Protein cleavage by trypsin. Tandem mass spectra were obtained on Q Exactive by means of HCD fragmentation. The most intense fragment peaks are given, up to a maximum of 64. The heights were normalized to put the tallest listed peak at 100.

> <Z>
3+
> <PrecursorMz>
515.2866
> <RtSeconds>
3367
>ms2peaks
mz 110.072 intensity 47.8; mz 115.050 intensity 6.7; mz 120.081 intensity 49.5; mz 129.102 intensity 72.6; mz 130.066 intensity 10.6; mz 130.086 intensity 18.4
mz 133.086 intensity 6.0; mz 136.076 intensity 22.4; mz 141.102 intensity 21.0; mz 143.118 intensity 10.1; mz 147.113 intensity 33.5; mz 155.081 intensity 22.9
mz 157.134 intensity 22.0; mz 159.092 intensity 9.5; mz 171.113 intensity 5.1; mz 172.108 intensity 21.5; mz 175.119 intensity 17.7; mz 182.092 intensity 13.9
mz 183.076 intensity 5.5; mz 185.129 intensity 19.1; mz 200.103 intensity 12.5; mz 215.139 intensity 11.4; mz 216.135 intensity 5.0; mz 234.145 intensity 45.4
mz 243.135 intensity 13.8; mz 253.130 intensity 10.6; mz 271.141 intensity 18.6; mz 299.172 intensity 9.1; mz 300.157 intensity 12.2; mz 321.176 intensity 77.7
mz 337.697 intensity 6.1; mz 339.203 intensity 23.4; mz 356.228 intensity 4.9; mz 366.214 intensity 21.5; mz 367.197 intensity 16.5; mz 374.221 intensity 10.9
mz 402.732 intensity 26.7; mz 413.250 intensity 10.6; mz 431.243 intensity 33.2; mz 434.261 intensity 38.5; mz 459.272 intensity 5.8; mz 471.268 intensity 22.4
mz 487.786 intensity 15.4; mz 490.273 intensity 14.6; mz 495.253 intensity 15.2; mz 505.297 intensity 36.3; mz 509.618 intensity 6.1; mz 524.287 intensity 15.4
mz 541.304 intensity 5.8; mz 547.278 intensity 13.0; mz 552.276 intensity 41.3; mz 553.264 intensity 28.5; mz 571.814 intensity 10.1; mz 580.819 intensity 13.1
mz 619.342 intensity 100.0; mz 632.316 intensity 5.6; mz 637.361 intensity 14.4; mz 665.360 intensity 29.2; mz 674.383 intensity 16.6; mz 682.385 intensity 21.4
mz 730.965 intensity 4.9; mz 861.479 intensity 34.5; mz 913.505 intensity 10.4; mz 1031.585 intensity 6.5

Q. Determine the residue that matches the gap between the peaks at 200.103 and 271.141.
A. A gap of 71.038 fits alanine (A), residue mass 71.037.

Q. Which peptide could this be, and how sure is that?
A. QAALEGLK[+114.0429]NALSSK (0.99)

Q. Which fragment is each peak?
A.
129.102: y1-H2O
130.086: y1-NH3
143.118: int. GL-CO
147.113: y1
157.134: int. AL-CO
171.113: int. GL
172.108: a2
182.092: b2-H2O
183.076: b2-NH3
185.129: int. AL
200.103: b2
215.139: int. LE-CO
216.135: y2-H2O
234.145: y2
243.135: int. LE
253.130: b3-H2O
271.141: b3
299.172: int. NAL
300.157: int. LEG
321.176: y3
356.228: int. LK[+114.0429]
366.214: b4-H2O
367.197: b4-NH3
413.250: int. GLK[+114.0429]
431.243: y7^2
434.261: y4
487.786: y8^2
495.253: b5-H2O
505.297: y5
552.276: b6-H2O
553.264: b6-NH3
571.814: y10-H2O^2
580.819: y10^2
619.342: y6
637.361: y11^2
665.360: b7-H2O
861.479: y7
1031.585: y9

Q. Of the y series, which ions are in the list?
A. y1, y2, y3, y4, y5, y6, y7, y8, y9, y10 and y11.

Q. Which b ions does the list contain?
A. b2 and b3.